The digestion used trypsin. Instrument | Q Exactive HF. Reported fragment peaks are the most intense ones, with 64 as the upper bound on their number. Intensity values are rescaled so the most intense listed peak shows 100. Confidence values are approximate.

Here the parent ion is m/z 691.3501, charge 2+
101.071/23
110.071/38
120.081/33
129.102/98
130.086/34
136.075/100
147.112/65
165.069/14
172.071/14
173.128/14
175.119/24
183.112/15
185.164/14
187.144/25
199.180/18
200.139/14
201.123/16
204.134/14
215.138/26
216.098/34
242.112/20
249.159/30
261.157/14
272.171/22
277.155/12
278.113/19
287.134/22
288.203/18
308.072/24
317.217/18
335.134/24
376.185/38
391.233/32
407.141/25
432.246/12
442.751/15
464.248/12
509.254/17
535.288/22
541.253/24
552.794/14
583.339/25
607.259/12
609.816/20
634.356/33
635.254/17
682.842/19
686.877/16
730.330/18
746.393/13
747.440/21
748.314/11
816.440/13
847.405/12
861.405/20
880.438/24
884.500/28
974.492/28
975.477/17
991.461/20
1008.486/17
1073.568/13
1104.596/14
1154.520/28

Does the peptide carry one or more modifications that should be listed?
The answer is no.

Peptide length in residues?
The peptide is 12 residues long.

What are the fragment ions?
147.11: y1, 391.23: y3, 535.29: y5, 634.36: y6, 747.44: y7, 884.50: y8, 442.75: y8 2+, 552.79: y10 2+, 609.82: y11 2+, 278.11: b2, 335.13: b3, 635.25: b5, 847.41: b7, 991.46: b9, 129.10: y1-H2O, 130.09: y1-NH3, 277.16: y2-NH3, 730.33: b6-H2O, 607.26: a5, 682.84: prec-NH3 2+, 172.07: internal-NG, 242.11: internal-GSP, 110.07: imm(H), 120.08: imm(F), 136.08: imm(Y)

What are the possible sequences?
YNGYHIVGSPFK
Confidence: 0.99

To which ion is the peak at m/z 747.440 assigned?
The ion y7 accounts for m/z 747.440: the last 7 residues (IVGSPFK), charge 1+.

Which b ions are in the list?
b2, b3, b5, b7 and b9.

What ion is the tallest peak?
At m/z 136.075 the ion is imm(Y), which denotes the immonium ion of tyrosine.